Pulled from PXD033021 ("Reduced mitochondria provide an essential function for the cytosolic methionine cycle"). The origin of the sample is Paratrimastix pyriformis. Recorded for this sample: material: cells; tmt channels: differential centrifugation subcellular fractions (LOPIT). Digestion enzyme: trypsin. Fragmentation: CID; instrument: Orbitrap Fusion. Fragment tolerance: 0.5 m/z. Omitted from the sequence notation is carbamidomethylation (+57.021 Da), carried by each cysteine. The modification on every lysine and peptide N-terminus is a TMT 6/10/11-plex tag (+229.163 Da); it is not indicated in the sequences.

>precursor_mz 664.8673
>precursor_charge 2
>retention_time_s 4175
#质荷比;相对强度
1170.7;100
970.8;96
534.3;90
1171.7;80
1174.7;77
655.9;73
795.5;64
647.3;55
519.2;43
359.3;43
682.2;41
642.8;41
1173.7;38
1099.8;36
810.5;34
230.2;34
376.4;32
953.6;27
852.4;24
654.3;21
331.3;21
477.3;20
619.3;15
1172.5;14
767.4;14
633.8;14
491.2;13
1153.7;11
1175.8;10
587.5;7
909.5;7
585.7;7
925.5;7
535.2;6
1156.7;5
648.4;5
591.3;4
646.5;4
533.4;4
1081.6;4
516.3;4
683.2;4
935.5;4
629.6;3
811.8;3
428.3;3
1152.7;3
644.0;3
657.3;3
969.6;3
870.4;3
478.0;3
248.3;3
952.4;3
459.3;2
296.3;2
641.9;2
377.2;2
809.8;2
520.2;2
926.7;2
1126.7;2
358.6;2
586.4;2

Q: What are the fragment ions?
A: 970.8 y6 | 534.3 y3 | 655.9 p-18^2 | 795.5 b4 | 647.3 y4 | 519.2 b2 | 359.3 b1 | 682.2 b3 | 810.5 y5 | 376.4 y1 | 953.6 b6 or y6-17 | 852.4 b5 | 654.3 a3 | 331.3 a1 | 477.3 y2 | 767.4 a4 | 491.2 a2 | 925.5 a6 | 535.2 y3 M+1 | 648.4 y4 M+1 | 516.3 y3-18 | 683.2 b3 M+1 | 935.5 b6-18 | 952.4 y6-18 | 459.3 y2-18 | 520.2 b2 M+1

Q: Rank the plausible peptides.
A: {"ECYLGTK": 0.99}

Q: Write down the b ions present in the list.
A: b1, b2, b3, b4 and b5.

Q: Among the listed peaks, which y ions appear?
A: y1, y2, y3, y4, y5 and y6.